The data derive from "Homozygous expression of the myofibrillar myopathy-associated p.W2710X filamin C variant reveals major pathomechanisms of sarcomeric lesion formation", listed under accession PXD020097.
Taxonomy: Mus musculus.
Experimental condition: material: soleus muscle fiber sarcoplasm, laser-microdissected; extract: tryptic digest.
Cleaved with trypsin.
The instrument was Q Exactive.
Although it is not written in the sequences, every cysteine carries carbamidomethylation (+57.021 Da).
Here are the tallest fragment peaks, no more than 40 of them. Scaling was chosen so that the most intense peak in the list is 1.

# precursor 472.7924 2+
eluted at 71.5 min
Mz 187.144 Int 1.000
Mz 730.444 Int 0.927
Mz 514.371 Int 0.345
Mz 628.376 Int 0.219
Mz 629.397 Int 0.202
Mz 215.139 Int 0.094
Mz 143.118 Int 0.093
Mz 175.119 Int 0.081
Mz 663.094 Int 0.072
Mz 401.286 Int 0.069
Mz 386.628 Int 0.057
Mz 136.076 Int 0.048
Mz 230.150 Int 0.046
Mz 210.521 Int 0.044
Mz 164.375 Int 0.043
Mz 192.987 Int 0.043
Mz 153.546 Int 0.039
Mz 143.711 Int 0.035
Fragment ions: 175.119: y(1) +R, 401.286: y(3) +LL, 514.371: y(4) +L, 629.397: y(5) +D, 730.444: y(6) +T, 215.139: b(2) +TL, 187.144: a(2)
Hits:
- TLTDLLLR | high, 99%
Mods: none
Formula: C42H77N11O13
Mass error: +0.0 ppm
Matched intensity: 79%
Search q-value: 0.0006
From protein: Wolframin (Wfs1, P56695)
Protein's organism: Mus musculus